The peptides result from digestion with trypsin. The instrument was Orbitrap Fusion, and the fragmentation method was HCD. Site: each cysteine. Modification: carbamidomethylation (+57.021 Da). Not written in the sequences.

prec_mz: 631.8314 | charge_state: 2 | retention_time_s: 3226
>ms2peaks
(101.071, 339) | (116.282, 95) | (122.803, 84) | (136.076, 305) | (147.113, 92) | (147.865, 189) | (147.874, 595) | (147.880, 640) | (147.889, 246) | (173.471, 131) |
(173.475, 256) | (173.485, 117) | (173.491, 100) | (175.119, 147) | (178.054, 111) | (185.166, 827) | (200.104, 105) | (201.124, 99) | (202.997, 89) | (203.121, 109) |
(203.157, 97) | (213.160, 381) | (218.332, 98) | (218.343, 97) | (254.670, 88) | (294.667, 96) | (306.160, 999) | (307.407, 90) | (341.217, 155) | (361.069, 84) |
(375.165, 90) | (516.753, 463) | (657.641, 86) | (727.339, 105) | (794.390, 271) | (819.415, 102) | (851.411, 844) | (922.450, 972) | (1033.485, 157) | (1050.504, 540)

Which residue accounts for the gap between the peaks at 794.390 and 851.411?
The residue mass of glycine (G) is 57.021, which matches the gap of 57.021.

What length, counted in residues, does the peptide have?
The peptide has 11 residues.

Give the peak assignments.
101.071 → imm. Q
136.076 → imm. Y
175.119 → y1
185.166 → a2
200.104 → QA internal
213.160 → b2
306.160 → y2
341.217 → b3
516.753 → y9-H2O++
794.390 → y6
851.411 → y7
922.450 → y8
1033.485 → y9-NH3
1050.504 → y9

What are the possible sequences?
* VIQAGYPLDMR (confidence 0.99)

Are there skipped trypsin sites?
No site was missed.

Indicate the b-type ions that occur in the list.
b2 and b3.

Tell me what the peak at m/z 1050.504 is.
The ion y9 accounts for m/z 1050.504: the last 9 residues (QAGYPLDMR), charge 1+.